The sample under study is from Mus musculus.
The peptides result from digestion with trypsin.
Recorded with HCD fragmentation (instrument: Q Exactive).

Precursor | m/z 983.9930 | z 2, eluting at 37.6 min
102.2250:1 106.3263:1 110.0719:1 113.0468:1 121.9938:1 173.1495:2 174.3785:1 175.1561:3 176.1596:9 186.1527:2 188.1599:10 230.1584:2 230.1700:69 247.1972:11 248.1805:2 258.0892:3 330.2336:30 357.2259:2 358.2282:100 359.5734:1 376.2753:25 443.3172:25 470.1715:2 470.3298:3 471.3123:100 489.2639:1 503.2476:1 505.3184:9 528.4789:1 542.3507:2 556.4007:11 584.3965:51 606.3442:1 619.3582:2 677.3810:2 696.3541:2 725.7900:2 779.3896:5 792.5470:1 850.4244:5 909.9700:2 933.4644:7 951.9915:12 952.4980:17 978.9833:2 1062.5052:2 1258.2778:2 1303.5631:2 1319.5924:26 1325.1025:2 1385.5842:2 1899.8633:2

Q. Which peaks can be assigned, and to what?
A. 376.2753 -> y1 +K[TMT6plex], 505.3184 -> y2 +E, 619.3582 -> y3 +N, 779.3896 -> y4 +C[Carbamidomethyl], 850.4244 -> y5 +A, 358.2282 -> b1 +[TMT6plex]-Q, 471.3123 -> b2 +L, 584.3965 -> b3 +L, 933.4644 -> y6-CH4SO, 1062.5052 -> y7-CH4SO, 1319.5924 -> y9-CH4SO, 330.2336 -> a1, 443.3172 -> a2, 556.4007 -> a3, 951.9915 -> precursor-CH4SO²⁺, 258.0892 -> internal-PC[Carbamidomethyl], 230.1700 -> whole tag, 952.4980 -> precursor-CH4SO²⁺ iso1

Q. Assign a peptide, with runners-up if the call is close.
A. [TMT6plex]-QLLPC[Carbamidomethyl]EM[Oxidation]AC[Carbamidomethyl]NEK[TMT6plex]
Probability correct: 0.99

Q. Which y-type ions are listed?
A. y1, y2, y3, y4 and y5.

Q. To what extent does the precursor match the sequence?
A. Calculation gives m/z 983.9937, hence an error of -0.7 ppm.

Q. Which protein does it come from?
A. N-acetylneuraminate-9-phosphate synthase (Nans, Q99J77), residues 279 to 290.

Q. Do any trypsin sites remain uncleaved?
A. Zero.